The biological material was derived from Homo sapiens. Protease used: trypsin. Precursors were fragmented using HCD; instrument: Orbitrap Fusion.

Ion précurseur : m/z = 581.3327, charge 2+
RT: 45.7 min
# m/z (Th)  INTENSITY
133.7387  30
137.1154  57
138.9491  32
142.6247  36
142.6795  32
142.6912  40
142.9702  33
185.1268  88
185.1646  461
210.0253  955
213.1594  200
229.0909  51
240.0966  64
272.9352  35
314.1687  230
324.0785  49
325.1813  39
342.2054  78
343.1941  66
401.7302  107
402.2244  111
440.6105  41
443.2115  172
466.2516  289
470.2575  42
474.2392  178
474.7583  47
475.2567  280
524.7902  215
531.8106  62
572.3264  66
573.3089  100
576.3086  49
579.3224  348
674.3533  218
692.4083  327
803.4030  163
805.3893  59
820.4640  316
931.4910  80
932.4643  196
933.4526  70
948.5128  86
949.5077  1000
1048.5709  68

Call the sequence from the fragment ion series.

Neutral mass 1160.651 Da (precursor m/z 581.3327, 2+).

y ions: C-terminus first, starting mass water plus a proton (19.018):
y1 185.1268: +166.1090 = R(+10.01)
y2 314.1687: +129.0419 = E
y3 443.2115: +129.0428 = E
y4 579.3224: +136.1109 = K(+8.01)
y5 692.4083: +113.0859 = L/I
y6 820.4640: +128.0557 = Q
y7 949.5077: +129.0437 = E
y8 1048.5709: +99.0632 = V
The gap from the last y ion to the whole peptide (MH+) is 113.09, which corresponds to L/I

b ladder (N-terminus first), start = proton (1.007):
b2 213.1594: +212.1521 = a mass that would fit L/I + V
b3 342.2054: +129.0460 = E
b4 470.2575: +128.0521 = Q

The peptide comes out as LVEQLK[+8.0142]EER[+10.0083], calculated mass 1160.652 Da. The steps do not tell L from I, so the letters chosen there are not shown by the ladders.

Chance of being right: 99%
Interpreted peaks: y1 = 185.1268; y2 = 314.1687; y3 = 443.2115; y4 = 579.3224; y5 = 692.4083; y6 = 820.4640; y7 = 949.5077; y7++ = 475.2567; y8 = 1048.5709; y8++ = 524.7902; b2 = 213.1594; b3 = 342.2054; b4 = 470.2575; y6-H2O++ = 401.7302; y6-NH3++ = 402.2244; y7-H2O = 931.4910; y7-H2O++ = 466.2516; a2 = 185.1646; parent-H2O++ = 572.3264